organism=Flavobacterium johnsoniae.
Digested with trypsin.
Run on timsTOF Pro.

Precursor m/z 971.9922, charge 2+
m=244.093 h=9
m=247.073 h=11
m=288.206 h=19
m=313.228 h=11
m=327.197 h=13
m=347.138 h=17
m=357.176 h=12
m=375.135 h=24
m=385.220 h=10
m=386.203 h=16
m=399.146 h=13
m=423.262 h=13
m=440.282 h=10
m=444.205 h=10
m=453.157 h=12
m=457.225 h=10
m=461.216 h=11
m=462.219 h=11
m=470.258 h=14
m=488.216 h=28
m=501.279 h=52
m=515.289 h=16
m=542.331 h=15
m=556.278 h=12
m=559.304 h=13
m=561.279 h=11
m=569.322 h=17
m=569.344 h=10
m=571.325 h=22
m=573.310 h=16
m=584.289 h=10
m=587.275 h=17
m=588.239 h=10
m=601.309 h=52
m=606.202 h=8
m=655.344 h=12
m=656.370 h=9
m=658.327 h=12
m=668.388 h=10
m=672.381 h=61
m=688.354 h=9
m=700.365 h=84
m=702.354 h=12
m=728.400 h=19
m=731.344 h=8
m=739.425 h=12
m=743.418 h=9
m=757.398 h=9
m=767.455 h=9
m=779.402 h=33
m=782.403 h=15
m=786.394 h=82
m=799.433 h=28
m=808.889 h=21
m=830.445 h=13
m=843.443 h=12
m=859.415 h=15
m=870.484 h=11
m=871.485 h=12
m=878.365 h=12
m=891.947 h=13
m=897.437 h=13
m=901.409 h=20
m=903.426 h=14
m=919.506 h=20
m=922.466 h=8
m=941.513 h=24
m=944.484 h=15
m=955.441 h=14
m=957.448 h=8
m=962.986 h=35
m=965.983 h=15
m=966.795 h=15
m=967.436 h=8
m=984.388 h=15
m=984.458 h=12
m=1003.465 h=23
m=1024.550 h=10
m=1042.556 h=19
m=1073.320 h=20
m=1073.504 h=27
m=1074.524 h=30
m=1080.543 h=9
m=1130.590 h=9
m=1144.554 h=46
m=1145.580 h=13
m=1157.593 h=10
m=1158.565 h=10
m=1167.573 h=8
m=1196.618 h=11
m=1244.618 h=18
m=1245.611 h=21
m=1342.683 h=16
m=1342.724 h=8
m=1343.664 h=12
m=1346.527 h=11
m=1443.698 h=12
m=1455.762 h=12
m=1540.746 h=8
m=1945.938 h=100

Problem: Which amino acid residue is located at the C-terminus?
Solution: Arginine, R.

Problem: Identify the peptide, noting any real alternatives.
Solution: MDGAILVVAATDGPMPQTR - 99%

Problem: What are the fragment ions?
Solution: y4 (501.279) | y7 (786.394) | y8 (901.409) | y10 (1073.504) | y11 (1144.554) | y13 (1342.683) | y14 (1455.762) | b2 (247.073) | b4 (375.135) | b5 (488.216) | b6 (601.309) | b7 (700.365) | b8 (799.433) | b9 (870.484) | b10 (941.513) | b11 (1042.556) | b12 (1157.593) | y9-H2O (984.458) | b11-H2O (1024.550) | b13-H2O (1196.618) | a4 (347.138) | a6 (573.310) | p-H2O++ (962.986) | int. DGA (244.093) | int. DGAI (357.176) | b9 isotope (871.485)

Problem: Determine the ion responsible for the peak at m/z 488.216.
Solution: The peak at m/z 488.216 is b5: the first 5 residues (MDGAI), charge 1+.

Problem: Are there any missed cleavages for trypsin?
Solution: The peptide contains none.

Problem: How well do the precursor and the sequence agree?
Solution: The theoretical m/z is 971.9899, which gives an error of +2.4 ppm.